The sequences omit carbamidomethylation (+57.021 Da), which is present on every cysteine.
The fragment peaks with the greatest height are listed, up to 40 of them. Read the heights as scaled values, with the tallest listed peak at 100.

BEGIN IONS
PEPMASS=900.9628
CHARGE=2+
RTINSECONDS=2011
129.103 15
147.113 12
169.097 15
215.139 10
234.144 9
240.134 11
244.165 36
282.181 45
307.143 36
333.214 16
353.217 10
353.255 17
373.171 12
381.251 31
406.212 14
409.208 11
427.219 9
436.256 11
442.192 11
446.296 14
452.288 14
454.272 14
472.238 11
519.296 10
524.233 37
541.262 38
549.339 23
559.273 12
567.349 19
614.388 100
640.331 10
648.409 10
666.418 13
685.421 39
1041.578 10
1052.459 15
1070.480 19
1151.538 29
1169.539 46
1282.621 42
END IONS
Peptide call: KSEHATEGETVILVCK
Assignment confidence: 90%
Formula: C76H129N21O27S
Calculated monoisotopic mass: 1799.9087 Da
Mass error: +1.3 ppm
Explained intensity: 28%
Cleavages seen: 6 of 15
Stretches of unproven order: K1-T10
Fragment ions:
129.103 → y1-18
147.113 → y1
307.143 → y2
406.212 → y3
519.296 → y4
1052.459 → b10-18
1070.480 → b10
1151.538 → b11-18
1169.539 → b11
1282.621 → b12

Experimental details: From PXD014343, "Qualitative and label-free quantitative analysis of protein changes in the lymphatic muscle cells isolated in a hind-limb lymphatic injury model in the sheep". Sample organism: Ovis aries. Sample details: material: primary lymphatic muscle cells (cultured); medium: DMEM high glucose with 10% fetal bovine serum; pooling: cells pooled from three sheep by leg of origin. Cleaved with trypsin. What were the spectra measured on? Q Exactive.